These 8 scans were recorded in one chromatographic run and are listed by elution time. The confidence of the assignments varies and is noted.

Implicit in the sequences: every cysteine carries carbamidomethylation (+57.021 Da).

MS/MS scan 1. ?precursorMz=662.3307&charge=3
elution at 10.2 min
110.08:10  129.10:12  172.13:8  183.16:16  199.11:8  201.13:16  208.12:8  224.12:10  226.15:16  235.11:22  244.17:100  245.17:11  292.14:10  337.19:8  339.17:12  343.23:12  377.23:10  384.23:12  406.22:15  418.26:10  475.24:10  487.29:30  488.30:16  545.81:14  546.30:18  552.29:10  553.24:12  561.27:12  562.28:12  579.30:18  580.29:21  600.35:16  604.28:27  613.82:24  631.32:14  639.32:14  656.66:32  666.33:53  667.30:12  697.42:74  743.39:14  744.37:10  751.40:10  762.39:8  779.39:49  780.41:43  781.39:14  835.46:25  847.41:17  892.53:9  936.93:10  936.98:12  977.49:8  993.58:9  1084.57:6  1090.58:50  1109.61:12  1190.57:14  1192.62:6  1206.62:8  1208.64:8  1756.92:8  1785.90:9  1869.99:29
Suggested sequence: LSSSPHGIPTGSS(ph)PIGSVPK (0.45) / LSSSPHGIPTGS(ph)SPIGSVPK (0.30) / LSSSPHGIPT(ph)GSSPIGSVPK (0.15)
Matched peaks, assuming the first: y2 at 244.17, y3 at 343.23, y5 at 487.29, y7 at 697.42, b7 at 666.33, b8 at 779.39, b10 at 977.49, y1-H2O at 129.10, y8-NH3 at 847.41, b13-H3PO4 at 1190.57, parent-NH3+++ at 656.66

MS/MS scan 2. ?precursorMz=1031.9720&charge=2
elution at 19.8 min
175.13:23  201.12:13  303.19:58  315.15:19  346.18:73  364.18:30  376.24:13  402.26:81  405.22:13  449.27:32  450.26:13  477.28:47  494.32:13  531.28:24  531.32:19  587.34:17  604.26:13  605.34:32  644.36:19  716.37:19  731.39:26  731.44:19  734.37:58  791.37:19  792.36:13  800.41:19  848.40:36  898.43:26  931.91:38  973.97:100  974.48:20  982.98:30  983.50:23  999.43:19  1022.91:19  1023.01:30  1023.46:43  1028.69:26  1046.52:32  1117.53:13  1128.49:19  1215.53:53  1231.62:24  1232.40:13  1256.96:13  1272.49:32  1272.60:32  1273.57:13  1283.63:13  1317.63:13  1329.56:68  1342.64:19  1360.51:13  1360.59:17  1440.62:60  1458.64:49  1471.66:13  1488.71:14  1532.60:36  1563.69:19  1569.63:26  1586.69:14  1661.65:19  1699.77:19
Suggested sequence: VTYIQEGGSETS(ph)SLEVQR (0.70) / VTYIQEGGSETSS(ph)LEVQR (0.20) / VTYIQEGGSET(ph)SSLEVQR (0.10)
Matched peaks, assuming the first: y5 at 644.36, y8 at 999.43, y9 at 1128.49, y10 at 1215.53, y12 at 1329.56, y14 at 1586.69, y15 at 1699.77, y16++ at 931.91, b2 at 201.12, b3 at 364.18, b5 at 605.34, b6 at 734.37, y7-H3PO4 at 800.41, y10-H3PO4 at 1117.53, y13-H2O at 1440.62, y14-H3PO4 at 1488.71, y14-NH3 at 1569.63, b3-H2O at 346.18, b6-H2O at 716.37, b15-H3PO4 at 1563.69, parent-H3PO4++ at 982.98, parent-NH3++ at 1023.46

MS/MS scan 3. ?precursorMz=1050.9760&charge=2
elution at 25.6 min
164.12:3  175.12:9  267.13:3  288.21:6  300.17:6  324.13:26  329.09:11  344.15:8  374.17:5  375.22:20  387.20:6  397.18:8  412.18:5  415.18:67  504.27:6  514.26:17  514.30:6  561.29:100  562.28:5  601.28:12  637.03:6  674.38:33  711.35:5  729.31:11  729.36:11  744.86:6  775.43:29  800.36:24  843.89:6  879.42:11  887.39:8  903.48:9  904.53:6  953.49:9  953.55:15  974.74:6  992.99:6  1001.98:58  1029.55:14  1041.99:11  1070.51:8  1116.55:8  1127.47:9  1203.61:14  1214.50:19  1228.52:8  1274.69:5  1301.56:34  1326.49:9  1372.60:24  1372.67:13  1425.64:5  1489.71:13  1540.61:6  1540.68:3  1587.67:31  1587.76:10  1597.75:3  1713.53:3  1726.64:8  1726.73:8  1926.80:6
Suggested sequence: DVEAVSQASSGS(ph)GATLGESLR (0.65) / DVEAVSQASS(ph)GSGATLGESLR (0.30)
Matched peaks, assuming the first: y1 at 175.12, y4 at 504.27, y5 at 561.29, y6 at 674.38, y7 at 775.43, y9 at 903.48, y10 at 1070.51, y13 at 1301.56, y14 at 1372.60, y16 at 1587.67, y17++ at 843.89, y18++ at 879.42, b3 at 344.15, b4 at 415.18, b5 at 514.26, b6 at 601.28, b16 at 1540.68, b18 at 1726.73, b20 at 1926.80, y11-H3PO4 at 1029.55, y12-H3PO4 at 1116.55, y13-H3PO4 at 1203.61, y16-H3PO4 at 1489.71, b4-H2O at 397.18, b14-H3PO4 at 1228.52, parent-H3PO4++ at 1001.98, parent-H2O++ at 1041.99, internal SQAS at 374.17

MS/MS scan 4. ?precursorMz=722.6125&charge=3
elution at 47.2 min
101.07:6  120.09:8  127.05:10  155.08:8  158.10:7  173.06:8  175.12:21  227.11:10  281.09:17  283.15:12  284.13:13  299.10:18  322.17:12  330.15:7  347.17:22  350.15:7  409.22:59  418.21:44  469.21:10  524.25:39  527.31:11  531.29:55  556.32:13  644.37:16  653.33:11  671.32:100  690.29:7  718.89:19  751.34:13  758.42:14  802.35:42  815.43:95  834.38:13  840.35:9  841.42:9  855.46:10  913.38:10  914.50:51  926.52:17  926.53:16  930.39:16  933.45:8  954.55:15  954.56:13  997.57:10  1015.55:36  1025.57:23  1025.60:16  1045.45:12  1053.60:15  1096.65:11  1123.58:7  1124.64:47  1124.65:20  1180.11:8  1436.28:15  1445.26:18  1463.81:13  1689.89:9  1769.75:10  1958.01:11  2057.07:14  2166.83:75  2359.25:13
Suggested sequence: GDGS(ph)PSRDGPDDQMFDSFR (0.85) / none of these (0.15)
Monoisotopic mass: 2164.8157 Da
Mass error: -0.0 ppm
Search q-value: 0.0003
Matched peaks: y1 at 175.12, y3 at 409.22, y4 at 524.25, y5 at 671.32, y6 at 802.35, y8 at 1045.45, y15 at 1769.75, b2 at 173.06, y7-NH3 at 913.38, b4-H3PO4 at 299.10, Q immonium at 101.07

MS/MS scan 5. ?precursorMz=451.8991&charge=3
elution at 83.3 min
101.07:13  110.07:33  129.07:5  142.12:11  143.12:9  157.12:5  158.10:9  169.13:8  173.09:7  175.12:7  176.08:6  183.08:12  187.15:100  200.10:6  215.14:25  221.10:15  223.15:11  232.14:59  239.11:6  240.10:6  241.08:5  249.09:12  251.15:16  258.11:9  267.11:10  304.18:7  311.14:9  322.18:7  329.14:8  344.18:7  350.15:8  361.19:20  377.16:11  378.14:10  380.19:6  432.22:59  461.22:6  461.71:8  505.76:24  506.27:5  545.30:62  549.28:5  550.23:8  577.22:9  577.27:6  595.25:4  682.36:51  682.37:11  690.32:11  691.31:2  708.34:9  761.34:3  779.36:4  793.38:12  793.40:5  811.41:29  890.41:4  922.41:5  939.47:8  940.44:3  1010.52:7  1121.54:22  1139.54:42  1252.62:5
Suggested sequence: TLEAQEHLAEGR (0.99)
Monoisotopic mass: 1352.6684 Da
Mass error: +5.2 ppm
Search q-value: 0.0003
Matched peaks: y2 at 232.14, y3 at 361.19, y4 at 432.22, y5 at 545.30, y6 at 682.36, y7 at 811.41, y8 at 939.47, y9 at 1010.52, y9++ at 505.76, y10 at 1139.54, y11 at 1252.62, b3 at 344.18, y7-H2O at 793.40, y10-H2O at 1121.54, a2 at 187.15, internal HL-CO at 223.15, internal HL at 251.15, internal EH at 267.11, internal EAQ at 329.14, internal EHL at 380.19, Q immonium at 101.07, H immonium at 110.07

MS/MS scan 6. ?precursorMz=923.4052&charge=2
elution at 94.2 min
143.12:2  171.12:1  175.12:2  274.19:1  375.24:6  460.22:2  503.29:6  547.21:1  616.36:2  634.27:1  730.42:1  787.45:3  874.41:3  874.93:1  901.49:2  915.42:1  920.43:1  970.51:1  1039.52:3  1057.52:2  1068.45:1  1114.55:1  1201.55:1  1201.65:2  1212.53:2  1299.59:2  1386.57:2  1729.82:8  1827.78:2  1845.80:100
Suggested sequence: GLSDSSSGSS(ph)NGNLQTVR (0.80) / GLSDSSSGS(ph)SNGNLQTVR (0.20)
Matched peaks, assuming the first: y1 at 175.12, y2 at 274.19, y3 at 375.24, y4 at 503.29, y6 at 730.42, y7 at 787.45, y8 at 901.49, y11 at 1212.53, y12 at 1299.59, b7 at 634.27, y9-H3PO4 at 970.51, y10-H3PO4 at 1057.52, y11-H3PO4 at 1114.55, a2 at 143.12, parent-H3PO4++ at 874.41, parent at 1845.80

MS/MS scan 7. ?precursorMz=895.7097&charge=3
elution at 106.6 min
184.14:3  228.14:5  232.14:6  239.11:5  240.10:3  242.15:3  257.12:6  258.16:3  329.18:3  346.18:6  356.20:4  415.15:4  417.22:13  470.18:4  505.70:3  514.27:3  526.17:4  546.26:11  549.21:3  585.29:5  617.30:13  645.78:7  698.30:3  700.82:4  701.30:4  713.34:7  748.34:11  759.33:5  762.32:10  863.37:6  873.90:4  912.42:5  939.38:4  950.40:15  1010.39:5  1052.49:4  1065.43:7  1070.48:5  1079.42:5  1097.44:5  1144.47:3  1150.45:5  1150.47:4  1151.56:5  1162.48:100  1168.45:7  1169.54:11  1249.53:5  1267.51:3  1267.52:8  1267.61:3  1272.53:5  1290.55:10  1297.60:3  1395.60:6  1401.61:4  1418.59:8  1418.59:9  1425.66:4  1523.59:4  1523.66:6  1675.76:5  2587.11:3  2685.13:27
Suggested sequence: LQSS(ph)GSGNQASAVQQPDSDMAEANGR (0.50) / LQSSGS(ph)GNQASAVQQPDSDMAEANGR (0.40) / LQS(ph)SGSGNQASAVQQPDSDMAEANGR (0.05)
Matched peaks, assuming the first: y2 at 232.14, y3 at 346.18, y4 at 417.22, y5 at 546.26, y6 at 617.30, y7 at 748.34, y8 at 863.37, y9 at 950.40, y10 at 1065.43, y11 at 1162.48, y12 at 1290.55, y12++ at 645.78, y13 at 1418.59, y14++ at 759.33, y16 at 1675.76, y17++ at 873.90, b2 at 242.15, b3 at 329.18, b10 at 1010.39, b11 at 1097.44, b12 at 1168.45, b13 at 1267.52, b14 at 1395.60, b15 at 1523.66, y11-H2O at 1144.47, y12-H2O at 1272.53, y13-NH3++ at 701.30, b10-H3PO4 at 912.42, b11-H2O at 1079.42, b12-H3PO4 at 1070.48, b12-H2O at 1150.45, b13-H3PO4 at 1169.54, b13-H2O at 1249.53, b14-H3PO4 at 1297.60, b15-H3PO4 at 1425.66, parent at 2685.13, internal PDSD at 415.15

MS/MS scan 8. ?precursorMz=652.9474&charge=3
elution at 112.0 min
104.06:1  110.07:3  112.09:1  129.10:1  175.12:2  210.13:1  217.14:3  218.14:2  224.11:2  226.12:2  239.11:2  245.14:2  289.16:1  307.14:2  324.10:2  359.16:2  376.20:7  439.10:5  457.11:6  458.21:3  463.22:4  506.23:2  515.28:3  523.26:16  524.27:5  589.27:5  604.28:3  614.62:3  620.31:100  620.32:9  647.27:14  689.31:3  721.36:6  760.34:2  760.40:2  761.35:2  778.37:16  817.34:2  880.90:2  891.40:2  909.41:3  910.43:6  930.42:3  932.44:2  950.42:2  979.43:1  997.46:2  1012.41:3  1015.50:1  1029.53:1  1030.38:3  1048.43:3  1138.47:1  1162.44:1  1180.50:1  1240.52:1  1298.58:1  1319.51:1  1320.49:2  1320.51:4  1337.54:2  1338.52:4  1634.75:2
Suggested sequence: VGS(ph)PTHTNSSMGTPFSNR (0.98)
Monoisotopic mass: 1955.8197 Da
Mass error: +0.3 ppm
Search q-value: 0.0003
Matched peaks: y1 at 175.12, y2 at 289.16, y3 at 376.20, y4 at 523.26, y5 at 620.31, y6 at 721.36, y8 at 909.41, y12 at 1298.58, b3 at 324.10, b10 at 1048.43, b13 at 1337.54, y3-NH3 at 359.16, y4-NH3 at 506.23, y7-NH3 at 761.35, y8-H2O at 891.40, y9-NH3 at 979.43, y11-NH3 at 1180.50, y14-NH3++ at 760.34, b3-H3PO4 at 226.12, b10-H3PO4 at 950.42, b11-NH3 at 1162.44, b13-H2O at 1319.51, b13-NH3 at 1320.49, a2 at 129.10, parent-NH3+++ at 647.27, internal TH at 239.11

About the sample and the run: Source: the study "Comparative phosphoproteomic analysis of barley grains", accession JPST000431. The study asks how abscisic acid signalling through protein phosphorylation changes during after-ripening, when barley seed dormancy is lost. Phosphoproteomes of embryos from barley grains were compared. Recorded for this sample: organism: Hordeum vulgare; material: seed embryo; extract: phosphopeptide enrichment (HAMMOC). Digested with trypsin. Instrument | TripleTOF 5600.